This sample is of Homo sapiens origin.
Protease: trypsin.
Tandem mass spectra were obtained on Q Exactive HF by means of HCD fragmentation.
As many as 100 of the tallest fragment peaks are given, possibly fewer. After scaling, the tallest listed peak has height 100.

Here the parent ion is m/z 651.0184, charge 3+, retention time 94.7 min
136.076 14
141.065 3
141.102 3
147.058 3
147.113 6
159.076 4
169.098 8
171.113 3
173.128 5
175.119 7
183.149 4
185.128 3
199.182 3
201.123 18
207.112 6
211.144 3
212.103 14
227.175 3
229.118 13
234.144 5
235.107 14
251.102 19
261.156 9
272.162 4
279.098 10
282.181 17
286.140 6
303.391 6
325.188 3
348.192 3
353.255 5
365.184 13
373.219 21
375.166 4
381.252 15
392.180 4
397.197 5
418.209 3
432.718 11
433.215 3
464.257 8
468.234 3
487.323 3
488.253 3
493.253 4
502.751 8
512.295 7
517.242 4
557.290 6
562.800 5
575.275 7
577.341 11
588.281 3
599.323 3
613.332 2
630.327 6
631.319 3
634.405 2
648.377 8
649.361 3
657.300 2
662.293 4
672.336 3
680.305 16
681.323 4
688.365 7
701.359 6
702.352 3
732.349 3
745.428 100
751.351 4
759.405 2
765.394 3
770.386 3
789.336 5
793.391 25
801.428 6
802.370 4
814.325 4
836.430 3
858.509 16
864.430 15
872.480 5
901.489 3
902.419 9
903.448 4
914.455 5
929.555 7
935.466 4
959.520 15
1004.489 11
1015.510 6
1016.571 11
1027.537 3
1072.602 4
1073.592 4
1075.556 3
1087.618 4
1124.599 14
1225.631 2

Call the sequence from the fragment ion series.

Precursor at m/z 651.0184 and 3+, hence neutral mass 1950.033 Da.

The y-ion series, read from the C-terminus, with a start of 19.018 (water plus a proton):
y1 147.113: +128.095 = K
y2 234.144: +87.031 = S
y3 365.184: +131.040 = M
y4 464.257: +99.073 = V
y5 577.341: +113.084 = L/I
y6 648.377: +71.036 = A
y7 745.428: +97.051 = P
y8 858.509: +113.081 = L/I
y9 929.555: +71.046 = A
y10 1016.571: +87.016 = S
y11 1087.618: +71.047 = A
End of the y ladder to MH+: 863.42 = an unassigned stretch

The b ladder begins at 1.007 (a proton) and is read from the N-terminus:
b2 235.107: +234.100 = a gap (could be A + Y, or F + S, or H + P, in either order)
b3 348.192: +113.085 = L/I
b? 680.305: +332.113 = an unassigned stretch
b? 793.391: +113.086 = L/I
b? 864.430: +71.039 = A
b? 935.466: +71.036 = A

Reading, N- to C-terminus: {234.100}L{332.113}LAASALPALVMSK (unresolved stretches are given as masses). L is written for L/I.

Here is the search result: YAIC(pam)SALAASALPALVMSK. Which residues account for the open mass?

The gap of 234.100 is YA, calculated 234.100.
The gap of 332.113 is C(pam)SA, calculated 332.115.
The whole peptide comes to 1950.032 Da, against 1950.033 measured.

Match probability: 99%
Peak assignments:
y1: 147.113
y2: 234.144
y3: 365.184
y4: 464.257
y5: 577.341
y6: 648.377
y7: 745.428
y7++: 373.219
y8: 858.509
y9: 929.555
y10: 1016.571
y11: 1087.618
b2: 235.107
b3: 348.192
b6: 680.305
b7: 793.391
b8: 864.430
b9: 935.466
b6-H2O: 662.293
b10-H2O: 1004.489
a2: 207.112
a7: 765.394
a8: 836.430
internal SA-H2O: 141.065
internal PA-CO: 141.102
internal SA: 159.076
internal PA: 169.098
internal LP-CO: 183.149
internal AI: 185.128
internal LP: 211.144
internal SAL: 272.162
internal ALP: 282.181
internal PALV: 381.252
internal PALVMS: 599.323
Imm-Y: 136.076